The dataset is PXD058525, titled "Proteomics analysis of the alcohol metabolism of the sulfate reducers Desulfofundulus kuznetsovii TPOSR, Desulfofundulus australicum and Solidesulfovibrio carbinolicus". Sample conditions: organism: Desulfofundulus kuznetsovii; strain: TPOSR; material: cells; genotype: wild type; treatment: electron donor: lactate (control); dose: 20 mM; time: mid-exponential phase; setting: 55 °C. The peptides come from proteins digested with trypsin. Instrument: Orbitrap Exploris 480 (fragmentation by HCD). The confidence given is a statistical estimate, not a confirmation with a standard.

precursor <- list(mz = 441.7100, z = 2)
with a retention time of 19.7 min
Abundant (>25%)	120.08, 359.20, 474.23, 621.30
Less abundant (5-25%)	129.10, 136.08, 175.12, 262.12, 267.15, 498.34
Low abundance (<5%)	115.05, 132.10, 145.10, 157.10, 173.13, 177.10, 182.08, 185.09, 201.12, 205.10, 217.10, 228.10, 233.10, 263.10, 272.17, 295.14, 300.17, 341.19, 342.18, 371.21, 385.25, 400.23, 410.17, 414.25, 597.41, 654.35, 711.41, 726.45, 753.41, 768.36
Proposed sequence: GGFFDPSR (99%)
Mods: none
Matched intensity: 78%
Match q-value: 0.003
Measured neutral mass: 881.405 Da
Specificity: one end was not made by the enzyme
Residues whose order the peaks leave open: P6-S7
Peak identities:
120.08 immonium F
359.20 y3
621.30 y5
474.23 y4
262.12 b3
175.12 y1
177.10 internal GF-CO
157.10 internal PS-CO
342.18 y3-NH3
768.36 y6
341.19 y3-H2O
115.05 b2
205.10 internal GF
185.09 internal PS
410.17 internal FFD
263.10 internal FD